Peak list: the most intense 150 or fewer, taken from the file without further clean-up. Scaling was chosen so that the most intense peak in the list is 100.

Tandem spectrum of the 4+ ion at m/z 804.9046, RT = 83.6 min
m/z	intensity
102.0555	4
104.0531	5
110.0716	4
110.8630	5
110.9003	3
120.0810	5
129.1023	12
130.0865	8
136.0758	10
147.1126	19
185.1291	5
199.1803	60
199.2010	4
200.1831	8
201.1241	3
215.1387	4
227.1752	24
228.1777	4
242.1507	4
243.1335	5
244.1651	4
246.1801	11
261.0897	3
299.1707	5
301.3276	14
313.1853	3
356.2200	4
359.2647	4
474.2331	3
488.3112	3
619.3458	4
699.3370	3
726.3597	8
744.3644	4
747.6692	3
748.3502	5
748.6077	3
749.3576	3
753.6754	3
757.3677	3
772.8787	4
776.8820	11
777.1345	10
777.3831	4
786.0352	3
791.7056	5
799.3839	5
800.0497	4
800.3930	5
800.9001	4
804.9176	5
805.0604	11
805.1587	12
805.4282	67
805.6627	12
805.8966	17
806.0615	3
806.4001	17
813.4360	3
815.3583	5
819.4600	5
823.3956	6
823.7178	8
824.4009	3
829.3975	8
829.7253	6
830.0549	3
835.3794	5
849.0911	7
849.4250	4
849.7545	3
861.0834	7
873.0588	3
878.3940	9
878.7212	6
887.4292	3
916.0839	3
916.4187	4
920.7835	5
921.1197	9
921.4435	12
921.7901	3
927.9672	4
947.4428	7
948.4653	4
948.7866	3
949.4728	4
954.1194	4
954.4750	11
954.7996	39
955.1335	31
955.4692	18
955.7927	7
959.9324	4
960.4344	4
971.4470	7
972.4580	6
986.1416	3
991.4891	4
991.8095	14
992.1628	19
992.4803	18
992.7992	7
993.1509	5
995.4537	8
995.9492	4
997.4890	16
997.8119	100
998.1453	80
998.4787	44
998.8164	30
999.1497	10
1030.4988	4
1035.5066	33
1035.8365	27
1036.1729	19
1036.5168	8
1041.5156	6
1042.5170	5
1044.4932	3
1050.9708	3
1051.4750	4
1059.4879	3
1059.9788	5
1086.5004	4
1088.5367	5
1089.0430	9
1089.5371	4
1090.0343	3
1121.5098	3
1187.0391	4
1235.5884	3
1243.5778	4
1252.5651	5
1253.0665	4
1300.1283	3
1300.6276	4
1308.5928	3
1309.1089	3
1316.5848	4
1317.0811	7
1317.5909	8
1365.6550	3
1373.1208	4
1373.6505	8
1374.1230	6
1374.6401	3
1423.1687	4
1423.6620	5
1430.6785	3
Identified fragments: 102.0555 imm E; 104.0531 imm M; 110.0716 imm H; 129.1023 y1-18; 130.0865 y1-17; 136.0758 imm Y; 147.1126 y1; 199.1803 a2; 200.1831 a2 13C; 227.1752 b2; 228.1777 b2 13C; 246.1801 y2; 356.2200 b3; 359.2647 y3; 474.2331 internal-TTDR; 488.3112 y4; 619.3458 y5; 800.0497 b21^3+; 813.4360 y14^2+; 819.4600 y7; 920.7835 y24^3+; 921.1197 y24^3+ 13C; 954.4750 y25^3+; 991.4891 y17^2+; 997.4890 y26^3+; 1041.5156 b9; 1042.5170 b9 13C; 1044.4932 b19-18^2+; 1088.5367 y19^2+; 1089.0430 y19^2+ 13C; 1089.5371 y19^2+ 13C2; 1090.0343 y19^2+ 13C3; 1235.5884 b11
Leading candidate: LLETTDRPDGHQNNLRSSAYESLMEIVK [0.90]
Mods: none | Precursor mass error: +0.4 ppm | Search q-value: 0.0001 | Protein match: Importin subunit beta-1 (Kpnb1, P70168) | Location: 510-537 | Protein's organism: Mus musculus

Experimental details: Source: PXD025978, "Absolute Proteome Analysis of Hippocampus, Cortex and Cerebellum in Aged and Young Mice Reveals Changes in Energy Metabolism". Organism of origin: Mus musculus. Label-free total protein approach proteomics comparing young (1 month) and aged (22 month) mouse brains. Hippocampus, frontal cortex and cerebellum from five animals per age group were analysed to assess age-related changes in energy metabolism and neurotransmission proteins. Conditions of this sample: strain: C57BL/10J; extract: SDS lysate, MED FASP LysC and trypsin digest. The sample was digested using trypsin. The fragmentation method was HCD, and the measurements were made on Q Exactive HF.